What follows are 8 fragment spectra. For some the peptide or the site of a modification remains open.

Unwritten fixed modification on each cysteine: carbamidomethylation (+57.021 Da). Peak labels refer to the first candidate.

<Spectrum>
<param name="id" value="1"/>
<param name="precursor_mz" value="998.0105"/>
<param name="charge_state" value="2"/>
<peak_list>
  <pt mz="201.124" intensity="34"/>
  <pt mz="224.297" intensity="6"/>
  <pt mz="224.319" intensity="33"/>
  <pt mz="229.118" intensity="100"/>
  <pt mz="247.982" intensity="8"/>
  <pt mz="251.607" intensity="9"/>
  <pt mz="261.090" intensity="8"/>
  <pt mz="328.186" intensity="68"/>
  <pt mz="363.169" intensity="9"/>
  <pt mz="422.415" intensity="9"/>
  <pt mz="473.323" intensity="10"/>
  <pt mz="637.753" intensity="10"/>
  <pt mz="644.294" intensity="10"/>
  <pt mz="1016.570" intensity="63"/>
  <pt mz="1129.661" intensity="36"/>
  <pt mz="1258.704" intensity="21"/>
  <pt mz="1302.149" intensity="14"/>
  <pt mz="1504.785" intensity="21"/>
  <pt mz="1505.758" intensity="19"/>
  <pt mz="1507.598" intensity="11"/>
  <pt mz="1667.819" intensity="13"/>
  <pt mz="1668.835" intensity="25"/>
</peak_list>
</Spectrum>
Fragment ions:
473.32	y4+
1016.57	y9+
1129.66	y10+
1258.70	y11+
1504.79	y13+
1667.82	y14+
229.12	b2+
328.19	b3+
201.12	a2+
261.09	int. ME
1668.84	y14+ iso1
First choice: DLVYDMELSLEDVLRGK [0.90]
Modified residues: none
Elemental formula: C87H143N21O30S
Precursor error: +1.7 ppm
Source protein: Chaperone protein DnaJ (dnaJ-2, A0A060HJC0)
Taxon: Nitrososphaera viennensis

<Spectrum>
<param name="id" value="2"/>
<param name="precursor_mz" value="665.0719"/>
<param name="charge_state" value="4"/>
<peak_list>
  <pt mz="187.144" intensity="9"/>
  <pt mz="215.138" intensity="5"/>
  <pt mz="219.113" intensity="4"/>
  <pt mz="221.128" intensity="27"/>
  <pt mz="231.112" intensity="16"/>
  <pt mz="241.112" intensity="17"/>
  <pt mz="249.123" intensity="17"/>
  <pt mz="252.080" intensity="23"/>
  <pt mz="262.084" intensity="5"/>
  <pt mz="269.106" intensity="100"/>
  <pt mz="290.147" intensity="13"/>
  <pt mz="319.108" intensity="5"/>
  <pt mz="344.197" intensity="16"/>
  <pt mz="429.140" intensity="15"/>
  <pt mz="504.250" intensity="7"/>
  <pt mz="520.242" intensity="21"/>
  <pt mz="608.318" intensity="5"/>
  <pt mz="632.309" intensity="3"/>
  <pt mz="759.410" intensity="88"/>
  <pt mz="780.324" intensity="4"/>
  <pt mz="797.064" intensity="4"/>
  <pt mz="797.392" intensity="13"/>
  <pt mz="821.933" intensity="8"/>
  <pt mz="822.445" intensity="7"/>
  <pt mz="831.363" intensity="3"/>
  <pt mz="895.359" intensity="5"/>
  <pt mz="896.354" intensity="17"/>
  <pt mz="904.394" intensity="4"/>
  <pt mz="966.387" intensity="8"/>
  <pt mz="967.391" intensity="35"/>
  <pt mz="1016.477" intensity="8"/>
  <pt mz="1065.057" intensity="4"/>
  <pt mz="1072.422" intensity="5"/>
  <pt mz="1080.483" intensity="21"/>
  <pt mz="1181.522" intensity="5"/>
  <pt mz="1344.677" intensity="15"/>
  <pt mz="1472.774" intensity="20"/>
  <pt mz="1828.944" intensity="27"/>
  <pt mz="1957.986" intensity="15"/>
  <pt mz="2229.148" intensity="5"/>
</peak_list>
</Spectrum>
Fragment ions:
290.15	y2+
759.41	y6+
608.32	y10++
1344.68	y11+
1472.77	y12+
821.93	y14++
1828.94	y16+
1957.99	y17+
2229.15	y20+
797.06	y21+++
632.31	y22++++
269.11	b2+
429.14	b3+
1072.42	b10+
241.11	a2+
262.08	int. CT
319.11	int. CTG
First choice: MHCTGLEGEGIKEIVEDARIEDR [0.99]
Modified residues: only the fixed ones
Elemental formula: C109H181N33O40S2
Precursor error: -0.0 ppm
Source protein: Ferritin, Dps family protein (dps3, A0A060HM71)
Taxon: Nitrososphaera viennensis

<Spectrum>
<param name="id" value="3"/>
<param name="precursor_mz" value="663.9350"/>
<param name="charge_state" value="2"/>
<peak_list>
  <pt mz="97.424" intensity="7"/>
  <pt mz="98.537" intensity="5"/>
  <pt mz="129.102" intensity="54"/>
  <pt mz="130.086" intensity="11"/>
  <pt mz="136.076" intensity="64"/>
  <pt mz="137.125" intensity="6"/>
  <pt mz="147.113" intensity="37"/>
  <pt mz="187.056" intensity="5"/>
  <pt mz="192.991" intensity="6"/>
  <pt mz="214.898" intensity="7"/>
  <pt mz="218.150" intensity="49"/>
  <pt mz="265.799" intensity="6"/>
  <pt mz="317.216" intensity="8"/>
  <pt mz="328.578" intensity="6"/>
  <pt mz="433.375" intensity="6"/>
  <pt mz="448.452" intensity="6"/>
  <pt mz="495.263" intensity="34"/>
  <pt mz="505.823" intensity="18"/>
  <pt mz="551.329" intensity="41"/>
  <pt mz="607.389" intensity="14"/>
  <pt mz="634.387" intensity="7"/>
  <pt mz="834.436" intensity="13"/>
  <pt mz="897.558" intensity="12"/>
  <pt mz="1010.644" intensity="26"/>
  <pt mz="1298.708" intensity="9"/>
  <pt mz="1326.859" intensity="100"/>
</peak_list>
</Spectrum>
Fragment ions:
147.11	y1+
218.15	y2+
317.22	y3+
897.56	b8+
1010.64	b9+
505.82	b9++
129.10	y1-H2O+
130.09	y1-NH3+
1326.86	prec+
First choice: KVRPFVVALVAK [0.90]
Modified residues: none
Elemental formula: C64H111N17O13
Precursor error: +0.5 ppm
Source protein: phenylalanine--tRNA ligase (pheT, A0A060HFR5)
Taxon: Nitrososphaera viennensis

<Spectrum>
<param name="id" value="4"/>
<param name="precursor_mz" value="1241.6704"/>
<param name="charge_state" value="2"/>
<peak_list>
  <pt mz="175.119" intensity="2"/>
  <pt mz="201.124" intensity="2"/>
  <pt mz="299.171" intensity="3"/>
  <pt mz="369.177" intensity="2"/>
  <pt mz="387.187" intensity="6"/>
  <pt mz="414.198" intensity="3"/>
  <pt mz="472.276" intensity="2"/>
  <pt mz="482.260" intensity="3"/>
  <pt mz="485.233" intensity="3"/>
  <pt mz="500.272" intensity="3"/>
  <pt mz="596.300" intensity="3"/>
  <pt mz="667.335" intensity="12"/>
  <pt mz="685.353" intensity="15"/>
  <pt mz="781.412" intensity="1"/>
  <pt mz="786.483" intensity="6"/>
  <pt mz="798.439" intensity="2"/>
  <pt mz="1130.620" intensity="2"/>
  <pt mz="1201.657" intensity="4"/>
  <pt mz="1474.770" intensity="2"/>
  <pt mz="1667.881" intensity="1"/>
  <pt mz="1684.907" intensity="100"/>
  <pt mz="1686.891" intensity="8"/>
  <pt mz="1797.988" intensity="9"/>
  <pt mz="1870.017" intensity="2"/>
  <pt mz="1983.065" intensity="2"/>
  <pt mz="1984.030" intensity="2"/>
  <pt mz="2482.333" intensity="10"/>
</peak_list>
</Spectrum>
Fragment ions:
175.12	y1+
786.48	y6+
1130.62	y9+
1201.66	y10+
1474.77	y12+
1684.91	y14+
1797.99	y15+
1983.07	y17+
201.12	b2+
387.19	b4+
500.27	b5+
685.35	b7+
798.44	b8+
1667.88	y14-NH3+
369.18	b4-H2O+
482.26	b5-H2O+
596.30	b6-H2O+
781.41	b8-NH3+
472.28	a5+
2482.33	prec+
299.17	int. INA
414.20	int. ADIN
First choice: SLADINAIPLCIATQDKQEIIR [0.90]
Modified residues: only the fixed ones
Elemental formula: C107H184N30O35S
Precursor error: +0.1 ppm
Source protein: NAD(P)-dependent malic enzyme (ytsJ, A0A060HL99)
Taxon: Nitrososphaera viennensis

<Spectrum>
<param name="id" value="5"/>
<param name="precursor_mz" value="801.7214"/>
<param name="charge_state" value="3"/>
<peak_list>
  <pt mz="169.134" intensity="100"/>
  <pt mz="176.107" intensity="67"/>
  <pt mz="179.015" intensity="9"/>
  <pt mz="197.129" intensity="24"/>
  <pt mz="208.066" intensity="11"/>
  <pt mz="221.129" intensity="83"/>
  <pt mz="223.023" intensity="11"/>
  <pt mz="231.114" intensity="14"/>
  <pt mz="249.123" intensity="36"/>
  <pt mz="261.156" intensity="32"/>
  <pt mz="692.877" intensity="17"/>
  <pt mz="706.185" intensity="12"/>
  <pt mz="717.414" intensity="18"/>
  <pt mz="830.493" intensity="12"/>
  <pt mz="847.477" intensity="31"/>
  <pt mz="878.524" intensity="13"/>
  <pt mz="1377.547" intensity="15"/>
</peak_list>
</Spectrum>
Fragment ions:
261.16	y2+
717.41	y6+
830.49	y7+
249.12	b2+
231.11	b2-H2O+
221.13	a2+
First choice: FTEDFWNENKDFITELINK [0.60]

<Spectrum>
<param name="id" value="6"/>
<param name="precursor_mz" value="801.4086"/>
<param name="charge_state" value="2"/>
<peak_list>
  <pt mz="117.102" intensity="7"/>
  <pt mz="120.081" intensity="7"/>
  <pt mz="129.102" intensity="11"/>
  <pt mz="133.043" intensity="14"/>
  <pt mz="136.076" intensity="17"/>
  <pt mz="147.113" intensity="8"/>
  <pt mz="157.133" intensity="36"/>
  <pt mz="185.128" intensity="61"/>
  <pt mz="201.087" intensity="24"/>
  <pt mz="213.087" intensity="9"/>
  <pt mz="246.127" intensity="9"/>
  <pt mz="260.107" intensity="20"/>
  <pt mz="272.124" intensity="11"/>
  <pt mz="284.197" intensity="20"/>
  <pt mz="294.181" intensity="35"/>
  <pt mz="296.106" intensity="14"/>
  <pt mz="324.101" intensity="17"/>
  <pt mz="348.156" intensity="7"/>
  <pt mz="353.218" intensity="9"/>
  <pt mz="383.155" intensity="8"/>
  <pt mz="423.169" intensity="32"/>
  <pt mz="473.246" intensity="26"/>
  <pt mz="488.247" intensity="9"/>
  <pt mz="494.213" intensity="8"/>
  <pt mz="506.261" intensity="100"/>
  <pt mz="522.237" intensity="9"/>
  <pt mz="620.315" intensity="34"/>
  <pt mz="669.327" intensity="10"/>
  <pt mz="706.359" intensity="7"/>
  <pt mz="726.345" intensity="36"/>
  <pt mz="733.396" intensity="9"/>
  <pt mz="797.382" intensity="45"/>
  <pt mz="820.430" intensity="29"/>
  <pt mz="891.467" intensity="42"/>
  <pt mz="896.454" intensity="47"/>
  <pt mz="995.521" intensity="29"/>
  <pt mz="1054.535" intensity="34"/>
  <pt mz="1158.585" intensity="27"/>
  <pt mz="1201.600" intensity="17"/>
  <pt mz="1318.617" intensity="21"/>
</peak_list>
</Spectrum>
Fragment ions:
147.11	y1+
294.18	y2+
506.26	y4+
669.33	y5+
726.35	y6+
797.38	y7+
896.45	y8+
995.52	y9+
1158.59	y10+
1318.62	y11+
185.13	b2+
284.20	b3+
706.36	b6+
129.10	y1-H2O+
488.25	y4-H2O+
157.13	a2+
213.09	int. PD
260.11	int. VC
296.11	int. CY-CO
324.10	int. CY
423.17	int. VCY
522.24	int. VCYV
120.08	imm(F)
133.04	imm(C(cam))
136.08	imm(Y)
First choice: ALVCYVVAGYPDFK [0.99]
Modified residues: only the fixed ones
Elemental formula: C76H112N16O20S
Precursor error: +4.2 ppm
Source protein: Tryptophan synthase alpha chain (trpA, A0A060HHB2)
Taxon: Nitrososphaera viennensis

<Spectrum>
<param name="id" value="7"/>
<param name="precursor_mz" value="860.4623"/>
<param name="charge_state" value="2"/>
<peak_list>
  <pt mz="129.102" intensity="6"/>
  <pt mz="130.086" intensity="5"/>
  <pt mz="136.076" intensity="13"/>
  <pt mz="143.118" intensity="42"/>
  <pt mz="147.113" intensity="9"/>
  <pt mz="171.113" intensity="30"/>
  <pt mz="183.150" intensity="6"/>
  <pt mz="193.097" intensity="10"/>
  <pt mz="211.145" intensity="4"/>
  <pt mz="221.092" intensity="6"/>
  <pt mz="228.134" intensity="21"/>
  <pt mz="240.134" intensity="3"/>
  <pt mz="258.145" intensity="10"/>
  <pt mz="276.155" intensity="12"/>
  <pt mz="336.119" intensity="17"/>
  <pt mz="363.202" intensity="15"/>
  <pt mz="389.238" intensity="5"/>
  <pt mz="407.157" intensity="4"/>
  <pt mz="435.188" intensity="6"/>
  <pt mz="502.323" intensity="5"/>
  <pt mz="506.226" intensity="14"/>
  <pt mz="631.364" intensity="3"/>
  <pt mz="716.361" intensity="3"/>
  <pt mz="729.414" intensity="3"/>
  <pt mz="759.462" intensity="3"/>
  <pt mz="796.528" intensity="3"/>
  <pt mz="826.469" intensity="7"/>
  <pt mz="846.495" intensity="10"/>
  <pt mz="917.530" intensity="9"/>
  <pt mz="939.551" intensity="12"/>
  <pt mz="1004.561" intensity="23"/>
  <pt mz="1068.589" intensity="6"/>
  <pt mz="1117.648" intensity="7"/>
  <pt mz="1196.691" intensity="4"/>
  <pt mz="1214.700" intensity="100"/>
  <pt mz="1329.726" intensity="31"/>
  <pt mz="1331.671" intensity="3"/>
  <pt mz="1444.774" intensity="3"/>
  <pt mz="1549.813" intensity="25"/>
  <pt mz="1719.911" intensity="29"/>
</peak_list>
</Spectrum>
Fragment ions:
147.11	y1+
276.16	y2+
389.24	y3+
502.32	y4+
631.36	y5+
759.46	y6+
846.50	y7+
917.53	y8+
1004.56	y9+
1117.65	y10+
1214.70	y11+
1329.73	y12+
1549.81	y14+
171.11	b2+
228.13	b3+
506.23	b5+
716.36	b7+
1444.77	b14+
129.10	y1-H2O+
130.09	y1-NH3+
258.15	y2-H2O+
1196.69	y11-H2O+
143.12	a2+
1719.91	prec+
183.15	int. PL-CO
193.10	int. GY-CO
211.15	int. PL
221.09	int. GY
336.12	int. GYD
435.19	int. VGYD
136.08	imm(Y)
First choice: AVGYDPLSASKELIEK [0.99]
Modified residues: none
Elemental formula: C77H126N18O26
Precursor error: +0.6 ppm
Source protein: Putative inosine-5'-monophosphate dehydrogenase (NVIE_023640, A0A060HJ75)
Taxon: Nitrososphaera viennensis

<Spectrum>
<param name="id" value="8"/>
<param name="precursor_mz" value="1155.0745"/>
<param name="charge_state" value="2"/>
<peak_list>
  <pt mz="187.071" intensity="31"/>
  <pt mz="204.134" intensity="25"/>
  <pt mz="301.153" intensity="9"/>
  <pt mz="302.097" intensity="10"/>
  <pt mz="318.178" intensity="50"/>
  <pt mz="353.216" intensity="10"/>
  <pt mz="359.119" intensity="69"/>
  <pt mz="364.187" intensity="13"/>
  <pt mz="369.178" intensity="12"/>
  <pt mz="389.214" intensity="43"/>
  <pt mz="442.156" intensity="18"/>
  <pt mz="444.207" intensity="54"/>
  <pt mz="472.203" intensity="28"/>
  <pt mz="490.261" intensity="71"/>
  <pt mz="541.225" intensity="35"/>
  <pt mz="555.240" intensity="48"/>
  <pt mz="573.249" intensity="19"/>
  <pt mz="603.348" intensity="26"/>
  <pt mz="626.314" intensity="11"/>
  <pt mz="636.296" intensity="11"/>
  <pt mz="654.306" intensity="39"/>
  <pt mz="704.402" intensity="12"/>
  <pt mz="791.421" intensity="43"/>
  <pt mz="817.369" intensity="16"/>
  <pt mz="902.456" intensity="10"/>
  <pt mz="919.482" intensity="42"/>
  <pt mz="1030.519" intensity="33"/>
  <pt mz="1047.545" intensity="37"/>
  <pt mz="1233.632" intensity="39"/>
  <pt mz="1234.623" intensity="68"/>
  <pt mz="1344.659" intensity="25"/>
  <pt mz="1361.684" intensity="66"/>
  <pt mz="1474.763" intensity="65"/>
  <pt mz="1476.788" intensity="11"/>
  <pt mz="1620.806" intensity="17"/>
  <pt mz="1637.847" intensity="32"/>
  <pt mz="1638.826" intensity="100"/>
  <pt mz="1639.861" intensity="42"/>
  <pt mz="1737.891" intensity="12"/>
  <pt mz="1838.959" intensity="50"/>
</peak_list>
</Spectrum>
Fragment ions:
204.13	y2+
318.18	y3+
389.21	y4+
490.26	y5+
603.35	y6+
704.40	y7+
791.42	y8+
919.48	y9+
1047.55	y10+
1233.63	y11+
1361.68	y12+
1474.76	y13+
1637.85	y14+
187.07	b2+
302.10	b3+
359.12	b4+
472.20	b5+
573.25	b6+
301.15	y3-NH3+
902.46	y9-NH3+
1030.52	y10-NH3+
1344.66	y12-NH3+
1620.81	y14-NH3+
555.24	b6-H2O+
654.31	b7-H2O+
817.37	b8-H2O+
444.21	a5+
364.19	int. TVY
First choice: DADGITVYLQWQQSTLTANGK [0.99]
Modified residues: none
Elemental formula: C101H157N27O35
Precursor error: +0.4 ppm
Source protein: Uncharacterized protein (NVIE_016740, A0A060HS03)
Taxon: Nitrososphaera viennensis

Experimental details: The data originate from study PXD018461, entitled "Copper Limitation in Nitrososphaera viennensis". The sample was obtained from Nitrososphaera viennensis EN76. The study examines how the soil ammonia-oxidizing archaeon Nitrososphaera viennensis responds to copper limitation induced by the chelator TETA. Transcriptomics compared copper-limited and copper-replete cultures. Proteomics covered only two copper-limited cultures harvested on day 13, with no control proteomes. Biomass filtered, bead-beating lysis, TRIzol protein extraction, methanol/acetone wash, in-solution Lys-C/trypsin digestion, desalting; 0.5 µg peptides on EASY-Spray C18, label-free DDA HCD on Q Exactive Plus. Peptides were generated by digestion with trypsin. Mass spectrometer: Q Exactive Plus. Processing: isotope clusters collapsed and converted to charge 1; other peaks left as measured.